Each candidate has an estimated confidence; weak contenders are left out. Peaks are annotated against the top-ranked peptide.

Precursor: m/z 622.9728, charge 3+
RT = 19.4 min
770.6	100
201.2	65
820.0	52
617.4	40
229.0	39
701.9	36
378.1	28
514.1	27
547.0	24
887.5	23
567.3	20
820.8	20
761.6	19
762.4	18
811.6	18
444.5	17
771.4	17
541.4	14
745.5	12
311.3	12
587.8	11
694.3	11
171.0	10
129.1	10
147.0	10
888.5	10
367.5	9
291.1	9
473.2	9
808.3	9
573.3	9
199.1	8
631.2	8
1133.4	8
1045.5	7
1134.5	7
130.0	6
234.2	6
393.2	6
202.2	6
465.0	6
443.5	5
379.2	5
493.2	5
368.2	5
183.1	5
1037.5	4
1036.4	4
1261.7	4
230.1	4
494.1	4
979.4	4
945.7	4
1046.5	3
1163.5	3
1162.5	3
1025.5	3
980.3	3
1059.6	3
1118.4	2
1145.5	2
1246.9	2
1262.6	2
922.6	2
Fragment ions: 770.6 -> y15++; 201.2 -> a2; 820.0 -> y16++; 229.0 -> b2; 701.9 -> y14++; 378.1 -> y4; 514.1 -> y15+++; 547.0 -> y16+++; 567.3 -> y12++; 745.5 -> b14++; 311.3 -> b5++; 587.8 -> b11++; 694.3 -> y7; 129.1 -> y1-H2O; 147.0 -> y1; 367.5 -> b6++; 291.1 -> y3; 473.2 -> b9++; 808.3 -> y8; 631.2 -> b12++; 1133.4 -> y12; 234.2 -> y2; 379.2 -> y4 isotope; 493.2 -> y5; 1036.4 -> y11; 979.4 -> y10; 1059.6 -> b10
Proposed peptide: DLVHRLPGGNNSNN[Deamidated]SGSK
Certainty: 85%
Other contenders: DLVHRLPGGNN[Deamidated]SNNSGSK [5%]
Too few site-determining ions to place the modification firmly.
Elemental formula: C75H123N27O29
Error: -0.8 ppm
Taxon: Mus musculus
Neutral mass: 1865.897 Da
Residues whose order the peaks leave open: D1-L2

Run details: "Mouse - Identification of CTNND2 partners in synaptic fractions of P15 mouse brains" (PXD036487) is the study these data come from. Species: Mus musculus. Recorded for this sample: strain: Swiss; material: brain synaptic membrane fraction; time: postnatal day 15. Enzyme: trypsin. Tandem mass spectra were obtained on Orbitrap Fusion by means of HCD fragmentation. Low-resolution MS/MS; allow 0.5 m/z on fragment masses.